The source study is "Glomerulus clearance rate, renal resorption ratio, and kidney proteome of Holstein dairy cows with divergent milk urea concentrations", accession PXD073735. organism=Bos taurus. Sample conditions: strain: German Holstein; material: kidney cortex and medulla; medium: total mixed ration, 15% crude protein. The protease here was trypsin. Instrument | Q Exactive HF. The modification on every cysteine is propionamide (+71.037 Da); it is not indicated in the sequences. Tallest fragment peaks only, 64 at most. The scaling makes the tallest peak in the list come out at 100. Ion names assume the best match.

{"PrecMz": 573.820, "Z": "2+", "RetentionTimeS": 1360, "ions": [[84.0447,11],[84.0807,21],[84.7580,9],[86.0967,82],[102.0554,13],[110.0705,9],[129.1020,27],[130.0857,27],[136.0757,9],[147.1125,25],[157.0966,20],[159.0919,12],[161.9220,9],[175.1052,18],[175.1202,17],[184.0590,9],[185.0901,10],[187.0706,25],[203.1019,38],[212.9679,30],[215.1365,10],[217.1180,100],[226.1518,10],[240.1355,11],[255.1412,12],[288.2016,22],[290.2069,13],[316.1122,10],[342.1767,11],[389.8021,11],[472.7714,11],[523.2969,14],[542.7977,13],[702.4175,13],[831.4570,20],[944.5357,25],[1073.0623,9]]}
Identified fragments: {"147.1125": "y1 +K", "702.4175": "y6", "831.4570": "y7 +E", "944.5357": "y8 +L", "472.7714": "y8^2+", "523.2969": "y9^2+ +T", "203.1019": "b2 +TT", "129.1020": "y1-H2O", "130.0857": "y1-NH3", "185.0901": "b2-H2O", "175.1052": "a2", "84.0447": "immonium E-H2O", "84.0807": "immonium K-NH3", "86.0967": "immonium L/I", "102.0554": "immonium E"}
Peptide: TTLEQDLAKK (0.99)
Formula: C49H87N13O18 | Intensity explained: 48% | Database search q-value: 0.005 | Stretches of unproven order: Q5-K9